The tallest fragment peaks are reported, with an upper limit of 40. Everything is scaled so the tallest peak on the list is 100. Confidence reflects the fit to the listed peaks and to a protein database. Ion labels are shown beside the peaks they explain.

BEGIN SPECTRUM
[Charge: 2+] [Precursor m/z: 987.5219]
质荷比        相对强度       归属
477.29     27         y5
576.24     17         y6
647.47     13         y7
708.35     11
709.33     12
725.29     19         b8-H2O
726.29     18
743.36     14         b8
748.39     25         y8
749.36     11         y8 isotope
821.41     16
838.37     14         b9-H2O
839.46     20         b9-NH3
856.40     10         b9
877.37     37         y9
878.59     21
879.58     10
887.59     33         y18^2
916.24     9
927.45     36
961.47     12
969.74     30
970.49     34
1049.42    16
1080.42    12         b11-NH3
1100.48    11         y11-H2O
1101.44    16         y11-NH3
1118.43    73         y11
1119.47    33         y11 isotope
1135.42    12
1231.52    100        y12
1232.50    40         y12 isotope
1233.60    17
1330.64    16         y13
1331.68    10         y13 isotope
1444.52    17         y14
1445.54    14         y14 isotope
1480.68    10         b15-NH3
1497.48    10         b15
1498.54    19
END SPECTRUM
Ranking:
1) SLGNGTNVIQLETAVGAAMK (high, 99%)
Chemical formula: C83H144N24O29S
Monoisotopic mass: 1973.0252 Da
Precursor mass error: +2.1 ppm
Matched intensity: 69%
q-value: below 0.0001
Observed mass: 1973.029 Da
Stretches of unproven order: S1-L2, G3-T6, Q10-L11, G16-K20

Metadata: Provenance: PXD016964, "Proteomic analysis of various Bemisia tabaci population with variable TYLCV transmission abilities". The specimen is from Bemisia tabaci. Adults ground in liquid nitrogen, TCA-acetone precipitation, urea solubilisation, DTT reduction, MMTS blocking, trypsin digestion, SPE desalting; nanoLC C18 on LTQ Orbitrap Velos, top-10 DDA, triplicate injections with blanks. Conditions of this sample: material: whole adult insects; medium: cotton seedlings. Enzyme used for proteolysis: trypsin. Spectra were acquired on LTQ Orbitrap Velos. Fragment tolerance: 0.5 m/z.